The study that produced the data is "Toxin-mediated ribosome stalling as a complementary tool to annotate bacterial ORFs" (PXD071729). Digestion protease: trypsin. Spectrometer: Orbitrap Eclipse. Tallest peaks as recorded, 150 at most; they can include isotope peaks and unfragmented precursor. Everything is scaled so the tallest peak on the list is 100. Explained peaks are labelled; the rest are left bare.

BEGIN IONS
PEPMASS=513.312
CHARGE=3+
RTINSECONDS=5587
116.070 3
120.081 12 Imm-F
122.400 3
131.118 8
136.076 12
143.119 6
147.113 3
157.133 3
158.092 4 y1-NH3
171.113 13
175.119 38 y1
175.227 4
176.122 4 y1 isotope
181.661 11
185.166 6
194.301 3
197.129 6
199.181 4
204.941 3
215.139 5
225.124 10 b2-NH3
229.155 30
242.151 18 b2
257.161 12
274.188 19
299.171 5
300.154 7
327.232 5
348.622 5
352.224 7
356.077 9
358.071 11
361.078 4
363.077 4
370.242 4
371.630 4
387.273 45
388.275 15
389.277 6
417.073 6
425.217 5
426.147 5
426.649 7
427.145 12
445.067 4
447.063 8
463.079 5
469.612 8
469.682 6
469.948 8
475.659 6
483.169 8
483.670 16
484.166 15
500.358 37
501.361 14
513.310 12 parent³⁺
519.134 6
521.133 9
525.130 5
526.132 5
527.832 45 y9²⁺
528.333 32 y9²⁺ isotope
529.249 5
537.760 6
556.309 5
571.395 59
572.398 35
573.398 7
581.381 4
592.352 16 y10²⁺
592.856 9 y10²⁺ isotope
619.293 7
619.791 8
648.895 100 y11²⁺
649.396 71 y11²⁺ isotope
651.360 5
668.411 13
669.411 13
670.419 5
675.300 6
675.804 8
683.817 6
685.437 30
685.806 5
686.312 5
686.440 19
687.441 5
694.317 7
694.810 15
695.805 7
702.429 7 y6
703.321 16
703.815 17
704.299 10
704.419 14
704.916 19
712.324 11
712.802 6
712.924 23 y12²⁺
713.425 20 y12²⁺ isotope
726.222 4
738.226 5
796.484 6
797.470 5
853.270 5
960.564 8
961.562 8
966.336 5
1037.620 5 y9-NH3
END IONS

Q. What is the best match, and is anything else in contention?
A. IQLEPVRPFVALR 0.98

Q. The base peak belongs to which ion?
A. The identity of the m/z 648.895 peak is y11²⁺: the last 11 residues (LEPVRPFVALR), charge 2+.

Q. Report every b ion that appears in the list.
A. b2.

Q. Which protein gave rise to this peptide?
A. Delta(24)-sterol reductase (Rv3719, O69686), residues 180 to 192.